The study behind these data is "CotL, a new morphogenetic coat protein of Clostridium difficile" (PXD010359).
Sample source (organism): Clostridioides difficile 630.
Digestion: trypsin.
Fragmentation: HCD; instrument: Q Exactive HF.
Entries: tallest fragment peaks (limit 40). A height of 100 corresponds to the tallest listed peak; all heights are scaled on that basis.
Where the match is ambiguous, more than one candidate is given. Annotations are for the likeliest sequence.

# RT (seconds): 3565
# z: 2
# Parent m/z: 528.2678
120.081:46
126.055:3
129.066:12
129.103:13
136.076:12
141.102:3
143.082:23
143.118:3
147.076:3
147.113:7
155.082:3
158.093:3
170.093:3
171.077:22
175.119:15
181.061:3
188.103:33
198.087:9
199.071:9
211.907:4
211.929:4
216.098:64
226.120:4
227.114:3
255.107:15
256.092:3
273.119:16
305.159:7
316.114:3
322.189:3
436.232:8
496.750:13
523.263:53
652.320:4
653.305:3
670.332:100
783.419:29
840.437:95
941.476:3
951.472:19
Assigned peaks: imm. F = 120.081, y1-17 = 158.093, y1 = 175.119, a2 = 188.103, b2-18 = 198.087, b2-17 = 199.071, b2 = 216.098, b3-18 = 255.107, b3-17 = 256.092, b3 = 273.119, y2-17 = 305.159, y2 = 322.189, y3 = 436.232, y4 = 523.263, y5-18 = 652.320, y5-17 = 653.305, y5 = 670.332, y6 = 783.419, y7 = 840.437, y8 = 941.476
Leading candidate: NTGLFSNFR
ID confidence: secure, 99%
Modified residues: none | Calculated mass: 1054.5196 Da | Error: +1.4 ppm | Intensity explained: 77% | Bonds covered: 8 of 8 | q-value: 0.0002 | Source protein: DUF4003 domain-containing protein (CD630_20620, Q188C9) | Location: 62-70 | Residues whose order the peaks leave open: none